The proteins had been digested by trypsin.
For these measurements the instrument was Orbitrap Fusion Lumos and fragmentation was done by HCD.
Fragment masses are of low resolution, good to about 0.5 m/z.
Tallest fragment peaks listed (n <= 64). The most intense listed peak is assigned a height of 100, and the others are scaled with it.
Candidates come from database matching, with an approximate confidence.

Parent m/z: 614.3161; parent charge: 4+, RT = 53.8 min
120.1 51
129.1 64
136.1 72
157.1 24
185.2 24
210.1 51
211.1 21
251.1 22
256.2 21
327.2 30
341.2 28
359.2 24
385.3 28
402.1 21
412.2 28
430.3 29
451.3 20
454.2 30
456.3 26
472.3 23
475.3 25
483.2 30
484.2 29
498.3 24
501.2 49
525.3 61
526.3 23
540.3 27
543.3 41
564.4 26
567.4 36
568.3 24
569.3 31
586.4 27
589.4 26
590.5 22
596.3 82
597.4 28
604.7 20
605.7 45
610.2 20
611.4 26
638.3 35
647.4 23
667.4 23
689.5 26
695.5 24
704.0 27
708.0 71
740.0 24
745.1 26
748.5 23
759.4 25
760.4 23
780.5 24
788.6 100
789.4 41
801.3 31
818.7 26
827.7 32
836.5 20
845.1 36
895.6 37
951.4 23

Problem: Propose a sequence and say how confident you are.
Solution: HLSLLTTLSNRVCSQYAAYGEK
Posterior probability: 0.99

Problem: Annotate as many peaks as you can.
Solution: 129.1 (y1-H2O); 136.1 (immonium Y); 251.1 (b2); 451.3 (b4); 564.4 (b5); 567.4 (y5); 638.3 (y6); 647.4 (b6-H2O); 745.1 (y13++); 748.5 (b7-H2O); 788.6 (y14++); 801.3 (y7); 818.7 (b15-H2O++); 827.7 (b15++); 845.1 (y15++); 895.6 (y16++)

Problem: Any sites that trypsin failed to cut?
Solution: 1 left uncut: after R11.

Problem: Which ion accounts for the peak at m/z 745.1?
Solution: Peak m/z 745.1 -> y13++: the last 13 residues (NRVCSQYAAYGEK), charge 2+.

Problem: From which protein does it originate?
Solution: Vitamin D-binding protein (GC, P02774), residues 208 to 229.

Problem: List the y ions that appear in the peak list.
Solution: y5, y6, y7, y13, y14, y15 and y16.